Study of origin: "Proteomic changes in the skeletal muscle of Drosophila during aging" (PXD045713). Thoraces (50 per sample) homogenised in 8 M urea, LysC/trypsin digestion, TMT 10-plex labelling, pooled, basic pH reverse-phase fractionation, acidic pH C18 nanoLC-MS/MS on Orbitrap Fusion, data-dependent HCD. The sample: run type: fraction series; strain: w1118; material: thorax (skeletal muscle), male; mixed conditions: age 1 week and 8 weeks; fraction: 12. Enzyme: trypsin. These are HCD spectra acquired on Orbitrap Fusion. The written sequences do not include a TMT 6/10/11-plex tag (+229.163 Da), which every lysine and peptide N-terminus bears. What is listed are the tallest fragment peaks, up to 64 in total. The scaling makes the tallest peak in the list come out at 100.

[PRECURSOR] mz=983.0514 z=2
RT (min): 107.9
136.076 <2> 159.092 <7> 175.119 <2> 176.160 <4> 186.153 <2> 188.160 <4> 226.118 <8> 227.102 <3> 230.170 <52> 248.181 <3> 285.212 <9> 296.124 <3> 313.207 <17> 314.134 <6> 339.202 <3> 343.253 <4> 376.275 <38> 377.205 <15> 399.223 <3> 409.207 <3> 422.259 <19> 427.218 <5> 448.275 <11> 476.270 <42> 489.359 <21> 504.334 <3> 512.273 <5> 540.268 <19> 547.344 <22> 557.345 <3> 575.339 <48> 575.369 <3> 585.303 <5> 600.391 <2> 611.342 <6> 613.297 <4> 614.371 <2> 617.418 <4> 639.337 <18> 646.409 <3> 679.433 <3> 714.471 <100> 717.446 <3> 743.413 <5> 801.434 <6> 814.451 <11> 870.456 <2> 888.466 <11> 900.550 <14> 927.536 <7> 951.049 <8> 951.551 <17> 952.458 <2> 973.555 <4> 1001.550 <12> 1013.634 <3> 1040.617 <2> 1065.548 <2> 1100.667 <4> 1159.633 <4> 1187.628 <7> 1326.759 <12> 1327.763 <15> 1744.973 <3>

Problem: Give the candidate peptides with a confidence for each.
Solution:
1. M(+15.99)YVPESLWPQIK (almost certain, 99%)

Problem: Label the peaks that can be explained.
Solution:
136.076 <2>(Y immonium) 159.092 <7>(W immonium) 175.119 <2>(n/a) 176.160 <4>(n/a) 186.153 <2>(n/a) 188.160 <4>(n/a) 226.118 <8>(n/a) 227.102 <3>(n/a) 230.170 <52>(intact tag) 248.181 <3>(n/a) 285.212 <9>(n/a) 296.124 <3>(int(PES-18)) 313.207 <17>(n/a) 314.134 <6>(int(PES)) 339.202 <3>(int(PQI)) 343.253 <4>(n/a) 376.275 <38>(y(1)) 377.205 <15>(b(1)) 399.223 <3>(n/a) 409.207 <3>(n/a) 422.259 <19>(n/a) 427.218 <5>(int(PESL)) 448.275 <11>(n/a) 476.270 <42>(b(2)-64) 489.359 <21>(y(2)) 504.334 <3>(n/a) 512.273 <5>(a(2)) 540.268 <19>(b(2)) 547.344 <22>(n/a) 557.345 <3>(n/a) 575.339 <48>(b(3)-64) 575.369 <3>(n/a) 585.303 <5>(n/a) 600.391 <2>(y(3)-17) 611.342 <6>(a(3)) 613.297 <4>(int(PESLW)) 614.371 <2>(n/a) 617.418 <4>(y(3)) 639.337 <18>(b(3)) 646.409 <3>(n/a) 679.433 <3>(n/a) 714.471 <100>(y(4)) 717.446 <3>(n/a) 743.413 <5>(n/a) 801.434 <6>(b(5)-64) 814.451 <11>(n/a) 870.456 <2>(n/a) 888.466 <11>(b(6)-64) 900.550 <14>(y(5)) 927.536 <7>(n/a) 951.049 <8>(p-64^2+) 951.551 <17>(p-64^2+ isotope) 952.458 <2>(b(6)) 973.555 <4>(n/a) 1001.550 <12>(b(7)-64) 1013.634 <3>(y(6)) 1040.617 <2>(n/a) 1065.548 <2>(b(7)) 1100.667 <4>(y(7)) 1159.633 <4>(n/a) 1187.628 <7>(b(8)-64) 1326.759 <12>(y(9)) 1327.763 <15>(y(9) isotope) 1744.973 <3>(n/a)

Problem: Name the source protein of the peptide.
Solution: Multifunctional fusion protein (P5CDh1, Q8T3P0), residues 365 to 376.

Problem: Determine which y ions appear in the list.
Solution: y1, y2, y3, y4, y5, y6, y7 and y9.

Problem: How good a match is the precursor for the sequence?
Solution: The expected m/z is 983.0496, making the error +1.8 ppm.